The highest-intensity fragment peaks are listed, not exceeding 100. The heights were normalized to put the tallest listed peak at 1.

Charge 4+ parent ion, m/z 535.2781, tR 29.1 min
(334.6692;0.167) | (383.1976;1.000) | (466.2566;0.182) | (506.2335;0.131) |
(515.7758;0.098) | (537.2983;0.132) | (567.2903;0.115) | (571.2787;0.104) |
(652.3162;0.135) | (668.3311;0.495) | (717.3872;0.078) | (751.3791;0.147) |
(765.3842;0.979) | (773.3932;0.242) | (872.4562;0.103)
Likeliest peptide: ESLGHPLGVASEPVPPVC(cam)HR - 0.60
Observed mass: 2137.083 Da
Annotated peaks:
383.20	y6^2
765.38	y6
668.33	y5
773.39	b8-H2O
334.67	y5^2
506.23	b5-H2O
571.28	y4
872.46	b9-H2O
515.78	b11-H2O^2

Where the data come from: The sample was prepared from Arabidopsis thaliana. Recorded for this sample: strain: Col-0; time: 2.5 weeks growth; medium: soil, 16 hour photoperiod. Proteolysis was carried out with trypsin. Acquisition was done on Q Exactive.